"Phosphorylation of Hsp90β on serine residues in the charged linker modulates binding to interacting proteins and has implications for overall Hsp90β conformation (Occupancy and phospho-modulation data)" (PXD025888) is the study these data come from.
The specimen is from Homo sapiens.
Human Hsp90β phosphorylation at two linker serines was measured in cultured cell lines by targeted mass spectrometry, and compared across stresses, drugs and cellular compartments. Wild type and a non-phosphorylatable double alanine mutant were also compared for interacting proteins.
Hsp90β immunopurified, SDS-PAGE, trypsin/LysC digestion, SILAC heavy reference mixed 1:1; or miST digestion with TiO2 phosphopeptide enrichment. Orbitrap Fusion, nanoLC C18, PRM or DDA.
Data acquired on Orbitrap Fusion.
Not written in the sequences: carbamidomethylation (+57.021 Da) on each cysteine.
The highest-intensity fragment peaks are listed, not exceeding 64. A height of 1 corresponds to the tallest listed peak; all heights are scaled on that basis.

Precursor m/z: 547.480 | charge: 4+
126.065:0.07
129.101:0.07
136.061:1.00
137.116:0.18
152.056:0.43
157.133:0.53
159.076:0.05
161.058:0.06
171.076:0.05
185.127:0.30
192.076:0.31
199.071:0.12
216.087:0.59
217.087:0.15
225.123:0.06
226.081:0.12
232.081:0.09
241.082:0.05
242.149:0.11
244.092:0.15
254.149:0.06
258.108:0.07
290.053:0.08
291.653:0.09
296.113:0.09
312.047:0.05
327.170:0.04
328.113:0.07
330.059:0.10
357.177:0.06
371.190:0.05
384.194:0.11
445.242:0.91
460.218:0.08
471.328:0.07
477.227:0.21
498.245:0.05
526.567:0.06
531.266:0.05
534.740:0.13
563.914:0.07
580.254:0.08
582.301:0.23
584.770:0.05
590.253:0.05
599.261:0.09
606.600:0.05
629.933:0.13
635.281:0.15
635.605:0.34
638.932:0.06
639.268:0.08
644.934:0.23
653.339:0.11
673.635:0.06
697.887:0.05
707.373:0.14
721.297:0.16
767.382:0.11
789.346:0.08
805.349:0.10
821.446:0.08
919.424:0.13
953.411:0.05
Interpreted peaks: 445.242: y3, 582.301: y4, 291.653: y4++, 653.339: y5, 327.170: y5++, 767.382: y6, 384.194: y6++, 477.227: y8++, 534.740: y9++, 599.261: y10++, 721.297: y12++, 789.346: y13++, 526.567: y13+++, 185.127: b2, 590.253: y10-H2O++, 254.149: b3-H3PO4, 157.133: a2
Candidates, best first:
- ALS[+79.9663]EEK[+8.0142]DEEDGENAHPYR[+10.0083] - 99%
PTMs: phosphorylation on S3, a heavy SILAC label on K6 and a heavy SILAC label on R18 | Calculated monoisotopic mass: 2185.8920 Da | Intensity explained: 34% | Protein match: SAM domain-containing protein SAMSN-1 (SAMSN1, Q9NSI8) | Position in protein: 88-105 | Neutral mass: 2185.891 Da | Order not fixed by the main ion series: A1-L2, S3-E5, D7-E8, G11-E12, P16-R18